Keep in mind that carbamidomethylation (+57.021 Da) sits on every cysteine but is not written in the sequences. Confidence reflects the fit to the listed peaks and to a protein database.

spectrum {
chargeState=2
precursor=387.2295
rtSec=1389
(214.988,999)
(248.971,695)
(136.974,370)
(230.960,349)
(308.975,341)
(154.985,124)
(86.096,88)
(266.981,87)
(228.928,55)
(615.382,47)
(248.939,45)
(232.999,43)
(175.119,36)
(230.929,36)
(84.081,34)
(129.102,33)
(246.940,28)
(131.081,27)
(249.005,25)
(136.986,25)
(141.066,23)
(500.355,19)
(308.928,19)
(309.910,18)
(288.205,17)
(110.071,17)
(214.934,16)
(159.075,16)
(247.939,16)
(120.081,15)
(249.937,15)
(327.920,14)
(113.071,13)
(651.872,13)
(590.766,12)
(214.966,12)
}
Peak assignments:
mz,ion
175.119,y1 +R
288.205,y2 +I
500.355,y4 +IV
615.382,y5 +D
159.075,b2 +GT
141.066,b2-H2O
131.081,a2
86.096,Imm-L/I
Best hit: GTDIVIR, probability 65%
Precursor neutral mass: 772.444 Da

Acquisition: Sample details: organism: Plasmodium falciparum. Protein digestion was performed with trypsin. For these spectra the fragmentation method was HCD.